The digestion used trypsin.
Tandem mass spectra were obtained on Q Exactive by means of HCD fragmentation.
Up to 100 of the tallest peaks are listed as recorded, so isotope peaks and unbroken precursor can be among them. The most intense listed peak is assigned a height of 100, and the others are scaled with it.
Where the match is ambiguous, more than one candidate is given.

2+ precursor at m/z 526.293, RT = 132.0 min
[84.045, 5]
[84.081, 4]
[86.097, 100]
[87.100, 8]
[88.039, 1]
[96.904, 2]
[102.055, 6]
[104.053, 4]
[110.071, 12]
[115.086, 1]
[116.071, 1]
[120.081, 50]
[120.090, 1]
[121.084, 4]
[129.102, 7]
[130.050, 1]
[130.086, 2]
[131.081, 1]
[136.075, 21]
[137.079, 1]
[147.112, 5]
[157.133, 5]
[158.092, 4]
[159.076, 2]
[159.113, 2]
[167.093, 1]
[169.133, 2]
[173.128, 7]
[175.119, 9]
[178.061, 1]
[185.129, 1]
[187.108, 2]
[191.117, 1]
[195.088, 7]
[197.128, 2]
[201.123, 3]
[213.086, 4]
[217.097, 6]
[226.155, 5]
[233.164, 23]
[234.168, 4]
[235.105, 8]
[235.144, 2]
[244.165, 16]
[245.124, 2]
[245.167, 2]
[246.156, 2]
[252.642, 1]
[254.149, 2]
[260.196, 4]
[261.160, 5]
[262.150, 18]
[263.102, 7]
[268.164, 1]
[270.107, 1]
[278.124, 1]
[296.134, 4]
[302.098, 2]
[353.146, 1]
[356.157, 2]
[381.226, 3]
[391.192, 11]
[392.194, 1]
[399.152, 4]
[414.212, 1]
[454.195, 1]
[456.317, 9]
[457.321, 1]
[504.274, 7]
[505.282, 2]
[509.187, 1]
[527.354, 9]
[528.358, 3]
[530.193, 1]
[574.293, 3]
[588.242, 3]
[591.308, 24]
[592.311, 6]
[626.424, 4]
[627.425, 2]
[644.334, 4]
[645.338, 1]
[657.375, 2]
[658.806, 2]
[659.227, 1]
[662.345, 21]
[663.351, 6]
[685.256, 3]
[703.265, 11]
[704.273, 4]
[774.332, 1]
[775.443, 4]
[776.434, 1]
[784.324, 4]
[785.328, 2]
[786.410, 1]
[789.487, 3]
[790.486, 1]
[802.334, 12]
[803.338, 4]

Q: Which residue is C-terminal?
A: K, that is, lysine.

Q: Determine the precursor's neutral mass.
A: Subtract 1.00728 from the m/z and multiply the result by 2: 1050.571 Da.

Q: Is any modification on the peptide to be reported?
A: No, nothing to report.

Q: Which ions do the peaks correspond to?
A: 84.081 is imm(K-NH3), 86.097 is imm(L/I), 87.100 is imm(L/I) isotope, 88.039 is imm(D), 120.081 is imm(F), 121.084 is imm(F) isotope, 129.102 is y1-H2O, 130.086 is y1-NH3, 136.075 is imm(Y), 137.079 is imm(Y) isotope, 147.112 is y1, 169.133 is int. PV-CO, 197.128 is int. PV, 235.105 is a2, 260.196 is y2, 263.102 is b2, 268.164 is int. GIP, 456.317 is y4, 457.321 is y4 isotope, 626.424 is y6, 627.425 is y6 isotope, 789.487 is y7, 790.486 is y7 isotope

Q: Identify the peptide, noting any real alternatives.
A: FDYGIPVIK
Conf.: near certain
Could also be: -
Apparently also in the isolation window: GHTYEDVLASIESR/3 at m/z 526.26, with 175.119 is y1, 195.088 is b2, 262.150 is y2, 296.134 is b3, 391.192 is y3, 504.274 is y4, 588.242 is b5, 591.308 is y5, 662.345 is y6, 703.265 is b6, 802.334 is b7